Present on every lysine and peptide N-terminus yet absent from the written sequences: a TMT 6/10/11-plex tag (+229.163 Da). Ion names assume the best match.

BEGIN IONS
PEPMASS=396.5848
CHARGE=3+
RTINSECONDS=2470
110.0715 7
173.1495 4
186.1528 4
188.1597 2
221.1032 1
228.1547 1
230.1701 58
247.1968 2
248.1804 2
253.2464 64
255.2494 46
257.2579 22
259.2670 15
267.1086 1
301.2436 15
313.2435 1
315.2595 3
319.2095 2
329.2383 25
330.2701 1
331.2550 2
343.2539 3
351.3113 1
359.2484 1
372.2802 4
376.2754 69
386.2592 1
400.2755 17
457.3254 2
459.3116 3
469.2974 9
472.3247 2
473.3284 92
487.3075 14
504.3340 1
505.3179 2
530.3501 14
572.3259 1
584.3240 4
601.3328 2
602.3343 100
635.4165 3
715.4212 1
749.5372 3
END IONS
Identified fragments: 376.2754 (y1 +K); 473.3284 (y2 +P); 329.2383 (b1 +V); 400.2755 (b2 +A); 487.3075 (b3 +S); 602.3343 (b4 +D); 715.4212 (b5 +L); 359.2484 (y1-NH3); 469.2974 (b3-H2O); 584.3240 (b4-H2O); 301.2436 (a1); 372.2802 (a2); 459.3116 (a3); 230.1701 (tag ion)
Potential peptides:
#1 VASDLPK, probability 0.98
PTMs: only the fixed ones
Chemical formula: C48[13C]8H96N10[15N]2O15
Precursor error: -0.1 ppm
Intensity explained: 66%
Precursor neutral mass: 1186.733 Da
Residues the ladder does not order: none

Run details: The sample was taken from Lathyrus oleraceus subsp. oleraceus. Experimental condition: material: seed protein isolate. Proteins were proteolysed with trypsin. The instrument in this experiment was Q Exactive.